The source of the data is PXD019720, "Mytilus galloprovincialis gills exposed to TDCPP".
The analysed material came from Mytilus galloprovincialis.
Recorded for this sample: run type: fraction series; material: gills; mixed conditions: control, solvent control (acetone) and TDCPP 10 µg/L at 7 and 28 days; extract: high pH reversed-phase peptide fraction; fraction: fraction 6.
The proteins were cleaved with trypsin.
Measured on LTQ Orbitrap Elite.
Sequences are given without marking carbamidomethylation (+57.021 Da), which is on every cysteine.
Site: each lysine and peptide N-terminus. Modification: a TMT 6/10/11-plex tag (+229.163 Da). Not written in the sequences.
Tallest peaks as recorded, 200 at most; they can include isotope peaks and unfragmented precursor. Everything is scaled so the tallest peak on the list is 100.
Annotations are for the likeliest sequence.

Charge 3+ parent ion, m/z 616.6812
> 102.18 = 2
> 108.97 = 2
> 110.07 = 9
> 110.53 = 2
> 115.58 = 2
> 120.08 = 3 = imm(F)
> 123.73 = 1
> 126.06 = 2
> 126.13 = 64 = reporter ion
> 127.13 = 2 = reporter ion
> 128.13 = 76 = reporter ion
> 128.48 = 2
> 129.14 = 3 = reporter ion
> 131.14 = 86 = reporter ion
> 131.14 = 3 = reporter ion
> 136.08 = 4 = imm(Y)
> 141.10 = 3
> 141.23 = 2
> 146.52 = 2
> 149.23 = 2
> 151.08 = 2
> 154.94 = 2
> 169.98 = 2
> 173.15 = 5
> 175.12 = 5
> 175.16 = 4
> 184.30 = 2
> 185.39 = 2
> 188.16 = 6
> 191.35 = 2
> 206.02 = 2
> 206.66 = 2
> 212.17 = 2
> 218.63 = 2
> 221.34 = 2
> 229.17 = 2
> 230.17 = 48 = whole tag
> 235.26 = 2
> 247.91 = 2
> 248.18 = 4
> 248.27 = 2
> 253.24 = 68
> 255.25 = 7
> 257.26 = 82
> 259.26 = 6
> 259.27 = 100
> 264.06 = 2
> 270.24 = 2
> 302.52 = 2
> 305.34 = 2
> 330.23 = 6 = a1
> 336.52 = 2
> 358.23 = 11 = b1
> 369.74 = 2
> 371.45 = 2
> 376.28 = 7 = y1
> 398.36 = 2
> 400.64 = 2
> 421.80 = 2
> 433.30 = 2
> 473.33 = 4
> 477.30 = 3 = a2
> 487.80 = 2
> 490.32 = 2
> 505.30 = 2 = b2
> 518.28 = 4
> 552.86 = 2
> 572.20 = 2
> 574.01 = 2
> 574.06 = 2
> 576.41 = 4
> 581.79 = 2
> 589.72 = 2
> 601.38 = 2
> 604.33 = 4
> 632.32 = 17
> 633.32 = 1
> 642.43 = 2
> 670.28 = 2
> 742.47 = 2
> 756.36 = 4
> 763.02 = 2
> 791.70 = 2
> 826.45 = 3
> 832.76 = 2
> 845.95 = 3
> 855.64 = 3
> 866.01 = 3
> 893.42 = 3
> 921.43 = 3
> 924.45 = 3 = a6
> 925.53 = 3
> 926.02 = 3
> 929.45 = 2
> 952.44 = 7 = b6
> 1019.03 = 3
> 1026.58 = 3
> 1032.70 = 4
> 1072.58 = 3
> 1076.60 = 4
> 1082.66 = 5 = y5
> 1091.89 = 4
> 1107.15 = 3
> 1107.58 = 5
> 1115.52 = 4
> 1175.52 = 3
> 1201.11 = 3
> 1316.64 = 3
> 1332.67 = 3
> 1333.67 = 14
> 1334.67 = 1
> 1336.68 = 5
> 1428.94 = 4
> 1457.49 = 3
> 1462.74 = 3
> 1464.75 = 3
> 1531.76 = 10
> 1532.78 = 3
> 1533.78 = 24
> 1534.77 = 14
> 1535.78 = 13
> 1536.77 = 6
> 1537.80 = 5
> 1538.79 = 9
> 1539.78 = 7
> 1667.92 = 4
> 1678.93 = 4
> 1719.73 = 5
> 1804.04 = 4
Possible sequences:
1. QFCTGEYKK | highly likely
Modified residues: only the fixed ones
Monoisotopic mass: 1847.0220 Da
Error: -0.1 ppm
Share of listed intensity explained: 34%
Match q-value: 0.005
Precursor neutral mass: 1847.022 Da
Another precursor seems to contribute: GGSSNPANDTNLVLHSDIHER (4+, m/z 616.31): y1 175.12, b4 518.28, b5 632.32, y6 756.36, y7 893.42